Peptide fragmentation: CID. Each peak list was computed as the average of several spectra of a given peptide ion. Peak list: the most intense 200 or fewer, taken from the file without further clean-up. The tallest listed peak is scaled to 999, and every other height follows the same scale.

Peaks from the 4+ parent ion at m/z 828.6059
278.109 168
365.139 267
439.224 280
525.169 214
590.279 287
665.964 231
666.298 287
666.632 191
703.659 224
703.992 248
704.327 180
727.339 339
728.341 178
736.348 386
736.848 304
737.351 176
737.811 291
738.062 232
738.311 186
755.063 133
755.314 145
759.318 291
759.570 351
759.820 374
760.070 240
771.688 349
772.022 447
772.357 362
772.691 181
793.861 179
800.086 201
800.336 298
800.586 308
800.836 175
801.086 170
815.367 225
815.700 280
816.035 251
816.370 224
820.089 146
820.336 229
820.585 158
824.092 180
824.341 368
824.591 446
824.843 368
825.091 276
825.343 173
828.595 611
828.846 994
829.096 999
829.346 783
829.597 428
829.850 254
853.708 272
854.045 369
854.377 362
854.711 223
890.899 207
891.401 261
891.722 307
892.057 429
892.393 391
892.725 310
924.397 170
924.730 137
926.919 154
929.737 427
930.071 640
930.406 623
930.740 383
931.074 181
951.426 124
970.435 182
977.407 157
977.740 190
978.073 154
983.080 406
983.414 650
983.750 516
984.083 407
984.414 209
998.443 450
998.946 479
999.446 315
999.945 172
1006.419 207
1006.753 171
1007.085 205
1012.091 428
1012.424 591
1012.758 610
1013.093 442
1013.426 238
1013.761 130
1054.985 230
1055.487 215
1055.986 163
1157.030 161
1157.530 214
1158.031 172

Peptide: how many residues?
Residues: 30.

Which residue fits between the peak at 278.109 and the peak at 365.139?
Here the gap is 87.030, a match for serine (S) with its residue mass of 87.032.

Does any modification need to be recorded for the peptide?
Yes. Present: carbamidomethylation on C5.

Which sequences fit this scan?
GGYSC(cam)NNDMGFLGSAGHDPLFYSHHSNVDR
Certainty: confident, 99%
Close rivals: -

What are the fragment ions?
278.109,b3
365.139,b4
525.169,b5
590.279,y5
665.964,y18+++
666.298,y18+++ M+1
666.632,y18+++ M+2
703.659,y19+++
703.992,y19+++ M+1
704.327,y19+++ M+2
727.339,y6
728.341,y6 M+1
736.348,y12++
736.848,y12++ M+1
737.351,y12++ M+2
759.318,y27++++
759.570,y27++++ M+1
759.820,y27++++ M+2
760.070,y27++++ M+3
771.688,y21+++
772.022,y21+++ M+1
772.357,y21+++ M+2
772.691,y21+++ M+3
793.861,y13++
800.086,y28++++
800.336,y28++++ M+1
800.586,y28++++ M+2
800.836,y28++++ M+3
815.367,y22+++
815.700,y22+++ M+1
816.035,y22+++ M+2
816.370,y22+++ M+3
824.092,precursor-H2O++++
824.341,precursor-NH3++++
824.591,precursor-NH3++++ M+1
824.843,precursor-NH3++++ M+2
825.091,precursor-NH3++++ M+3
828.595,precursor++++
828.846,precursor++++ M+1
829.096,precursor++++ M+2
829.346,precursor++++ M+3
853.708,y23+++
854.045,y23+++ M+1
854.377,y23+++ M+2
854.711,y23+++ M+3
890.899,y15++
891.401,y15++ M+1
891.722,y24+++
892.057,y24+++ M+1
892.393,y24+++ M+2
892.725,y24+++ M+3
929.737,y25+++
930.071,y25+++ M+1
930.406,y25+++ M+2
930.740,y25+++ M+3
951.426,y8
983.080,y26+++
983.414,y26+++ M+1
983.750,y26+++ M+2
984.083,y26+++ M+3
998.443,y18++
998.946,y18++ M+1
999.446,y18++ M+2
999.945,y18++ M+3
1012.091,y27+++
1012.424,y27+++ M+1
1012.758,y27+++ M+2
1013.093,y27+++ M+3
1054.985,y19++
1055.487,y19++ M+1
1055.986,y19++ M+2
1157.030,y21++
1157.530,y21++ M+1
1158.031,y21++ M+2